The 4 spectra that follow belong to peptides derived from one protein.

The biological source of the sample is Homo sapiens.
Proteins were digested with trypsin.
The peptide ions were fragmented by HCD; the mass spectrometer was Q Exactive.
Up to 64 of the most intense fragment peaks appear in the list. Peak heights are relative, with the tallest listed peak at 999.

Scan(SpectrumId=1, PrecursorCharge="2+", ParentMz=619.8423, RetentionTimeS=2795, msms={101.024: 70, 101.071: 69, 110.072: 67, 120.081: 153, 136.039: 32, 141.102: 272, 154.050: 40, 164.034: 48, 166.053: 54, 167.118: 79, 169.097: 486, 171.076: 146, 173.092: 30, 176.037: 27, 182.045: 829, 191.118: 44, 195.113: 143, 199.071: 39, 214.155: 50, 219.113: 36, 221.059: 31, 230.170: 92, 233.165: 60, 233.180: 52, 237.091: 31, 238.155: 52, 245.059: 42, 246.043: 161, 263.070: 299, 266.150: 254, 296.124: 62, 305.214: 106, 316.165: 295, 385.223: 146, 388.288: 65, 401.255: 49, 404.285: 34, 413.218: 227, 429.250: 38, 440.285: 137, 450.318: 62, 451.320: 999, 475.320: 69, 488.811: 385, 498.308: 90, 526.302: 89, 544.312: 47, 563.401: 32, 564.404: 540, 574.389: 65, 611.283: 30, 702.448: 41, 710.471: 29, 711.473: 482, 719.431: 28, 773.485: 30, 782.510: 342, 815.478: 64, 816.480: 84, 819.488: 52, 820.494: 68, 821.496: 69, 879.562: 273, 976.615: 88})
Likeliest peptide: DM(ox)PPAFIK(tmtpro) - firm
Assignments: 120.081 (immonium F), 141.102 (PA-CO internal), 167.118 (PP-CO internal), 169.097 (PA internal), 191.118 (AF-CO internal), 195.113 (PP internal), 199.071 (b2-CH4SO), 219.113 (AF internal), 245.059 (b2-H2O), 263.070 (b2), 266.150 (PPA internal), 296.124 (b3-CH4SO), 305.214 (tag ion), 316.165 (PAF internal), 413.218 (PPAF internal), 429.250 (PAFI internal), 440.285 (y5++), 451.320 (y1), 488.811 (y6++), 526.302 (PPAFI internal), 564.404 (y2), 611.283 (b6-CH4SO), 711.473 (y3), 782.510 (y4), 879.562 (y5), 976.615 (y6)

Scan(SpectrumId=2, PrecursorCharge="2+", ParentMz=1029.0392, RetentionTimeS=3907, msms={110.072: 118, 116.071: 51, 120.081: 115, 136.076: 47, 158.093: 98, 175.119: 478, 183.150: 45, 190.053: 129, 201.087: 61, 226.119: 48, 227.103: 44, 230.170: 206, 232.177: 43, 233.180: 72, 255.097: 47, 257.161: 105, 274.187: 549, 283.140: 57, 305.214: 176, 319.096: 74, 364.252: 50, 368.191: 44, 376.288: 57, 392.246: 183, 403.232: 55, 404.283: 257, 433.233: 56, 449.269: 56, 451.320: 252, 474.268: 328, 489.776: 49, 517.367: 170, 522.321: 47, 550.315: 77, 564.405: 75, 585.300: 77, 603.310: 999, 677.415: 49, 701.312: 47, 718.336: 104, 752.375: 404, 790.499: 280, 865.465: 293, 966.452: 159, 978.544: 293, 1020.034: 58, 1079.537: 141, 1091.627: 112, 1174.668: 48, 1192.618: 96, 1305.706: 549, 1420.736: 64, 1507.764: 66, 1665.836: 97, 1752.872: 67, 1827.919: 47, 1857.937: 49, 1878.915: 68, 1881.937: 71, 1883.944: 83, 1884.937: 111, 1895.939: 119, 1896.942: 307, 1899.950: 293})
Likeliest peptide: (tmtpro)-SGTSDLLLTFDEAEVR - firm
Assignments: 120.081 (immonium F), 158.093 (y1-NH3), 175.119 (y1), 201.087 (EA internal), 257.161 (y2-NH3), 274.187 (y2), 305.214 (tag ion), 364.252 (a1), 392.246 (b1), 403.232 (y3), 449.269 (b2), 474.268 (y4), 522.321 (a3), 550.315 (b3), 585.300 (y5-H2O), 603.310 (y5), 701.312 (y6-NH3), 718.336 (y6), 752.375 (b5), 865.465 (b6), 966.452 (y8), 978.544 (b7), 1020.034 (prec-H2O++), 1079.537 (y9), 1091.627 (b8), 1174.668 (b9-H2O), 1192.618 (y10), 1305.706 (y11), 1420.736 (y12), 1507.764 (y13), 1665.836 (y15)

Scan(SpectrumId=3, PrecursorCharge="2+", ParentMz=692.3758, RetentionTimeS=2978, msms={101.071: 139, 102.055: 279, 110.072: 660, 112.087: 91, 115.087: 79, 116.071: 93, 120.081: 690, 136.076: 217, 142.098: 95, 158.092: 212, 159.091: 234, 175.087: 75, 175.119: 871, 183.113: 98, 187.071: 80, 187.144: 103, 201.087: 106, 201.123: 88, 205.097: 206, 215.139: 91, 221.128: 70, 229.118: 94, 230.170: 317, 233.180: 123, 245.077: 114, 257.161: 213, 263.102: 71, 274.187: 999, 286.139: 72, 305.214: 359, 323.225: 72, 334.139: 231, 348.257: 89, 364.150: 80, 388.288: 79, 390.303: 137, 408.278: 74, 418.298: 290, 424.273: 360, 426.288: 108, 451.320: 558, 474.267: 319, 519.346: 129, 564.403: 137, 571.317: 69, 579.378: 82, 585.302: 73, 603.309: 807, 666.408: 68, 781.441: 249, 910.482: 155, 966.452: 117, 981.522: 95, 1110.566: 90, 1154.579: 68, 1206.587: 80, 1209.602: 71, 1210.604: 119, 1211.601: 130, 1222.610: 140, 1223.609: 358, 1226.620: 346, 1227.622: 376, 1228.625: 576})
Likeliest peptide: (tmtpro)-LTFDEAEVR - firm
Assignments: 102.055 (immonium E), 112.087 (immonium R-NH3), 120.081 (immonium F), 158.092 (y1-NH3), 175.119 (y1), 201.087 (EA internal), 201.123 (EV-CO internal), 229.118 (EV internal), 245.077 (DE internal), 257.161 (y2-NH3), 263.102 (FD internal), 274.187 (y2), 305.214 (tag ion), 364.150 (TFD internal), 390.303 (a1), 418.298 (b1), 474.267 (y4), 519.346 (b2), 585.302 (y5-H2O), 603.309 (y5), 666.408 (b3), 781.441 (b4), 910.482 (b5), 966.452 (y8), 981.522 (b6), 1110.566 (b7)

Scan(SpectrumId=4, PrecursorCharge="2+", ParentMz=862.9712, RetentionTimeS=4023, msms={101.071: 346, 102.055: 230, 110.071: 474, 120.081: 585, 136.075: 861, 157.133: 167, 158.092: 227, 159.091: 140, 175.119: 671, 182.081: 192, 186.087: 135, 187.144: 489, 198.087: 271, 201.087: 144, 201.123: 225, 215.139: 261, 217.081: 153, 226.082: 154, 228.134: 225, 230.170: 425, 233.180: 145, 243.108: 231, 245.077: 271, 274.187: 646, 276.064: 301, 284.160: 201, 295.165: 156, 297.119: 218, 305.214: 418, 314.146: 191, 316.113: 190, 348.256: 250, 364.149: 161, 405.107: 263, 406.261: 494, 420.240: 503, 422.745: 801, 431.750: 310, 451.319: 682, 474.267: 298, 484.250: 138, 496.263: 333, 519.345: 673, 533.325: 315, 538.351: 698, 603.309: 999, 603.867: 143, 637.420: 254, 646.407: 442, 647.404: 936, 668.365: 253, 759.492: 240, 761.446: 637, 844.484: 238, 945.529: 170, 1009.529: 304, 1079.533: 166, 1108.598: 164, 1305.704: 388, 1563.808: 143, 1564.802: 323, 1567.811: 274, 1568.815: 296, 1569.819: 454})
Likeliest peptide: (tmtpro)-DLLLTFDEAEVR - firm
Assignments: 102.055 (immonium E), 120.081 (immonium F), 158.092 (y1-NH3), 175.119 (y1), 274.187 (y2), 305.214 (tag ion), 316.113 (DEA internal), 364.149 (TFD internal), 420.240 (b1), 474.267 (y4), 533.325 (b2), 603.309 (y5), 646.407 (b3), 759.492 (b4), 1079.533 (y9), 1305.704 (y11)

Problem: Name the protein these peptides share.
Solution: Vinculin (VCL, P18206).

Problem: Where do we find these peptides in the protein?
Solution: DMPPAFIK (73-80), SGTSDLLLTFDEAEVR (117-132), DLLLTFDEAEVR (121-132), LTFDEAEVR (124-132).

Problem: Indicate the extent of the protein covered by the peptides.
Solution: Of 1134 residues, they cover 24 (2%).